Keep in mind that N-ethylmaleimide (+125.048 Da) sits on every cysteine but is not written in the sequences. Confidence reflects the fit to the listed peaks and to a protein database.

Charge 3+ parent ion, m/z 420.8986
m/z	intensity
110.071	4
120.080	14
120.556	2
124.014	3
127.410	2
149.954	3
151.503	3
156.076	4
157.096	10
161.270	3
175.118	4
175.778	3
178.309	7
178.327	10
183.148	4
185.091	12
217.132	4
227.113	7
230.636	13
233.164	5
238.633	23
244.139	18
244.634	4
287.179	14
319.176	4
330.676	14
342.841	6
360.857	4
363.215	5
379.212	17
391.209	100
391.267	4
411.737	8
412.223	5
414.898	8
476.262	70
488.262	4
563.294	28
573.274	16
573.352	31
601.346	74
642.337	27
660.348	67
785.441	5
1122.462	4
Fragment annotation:
y1 175.118
y3 379.212
y4 476.262
y4(2+) 238.633
y5 563.294
y6 660.348
y6(2+) 330.676
b2 244.139
b3 391.209
b4 488.262
b4(2+) 244.634
b5 601.346
y6-H2O 642.337
b2-NH3 227.113
a3 363.215
a5 573.352
precursor-H2O(3+) 414.898
internal PS-CO 157.096
internal PS 185.091
imm(F) 120.080
Possible peptides:
  SRFPLPSPFGR | 99%
PTMs: none | Precursor mass error: -2.8 ppm | Neutral mass: 1259.674 Da

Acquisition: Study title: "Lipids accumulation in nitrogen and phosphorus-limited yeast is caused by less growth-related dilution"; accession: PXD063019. Species in the dataset: Yarrowia lipolytica and Rhodotorula toruloides. Conditions of this sample: strain: IFO0880; material: cells; method: label-free data-dependent acquisition, Orbitrap Fusion Lumos. Peptides were produced with trypsin as the protease. These are HCD spectra.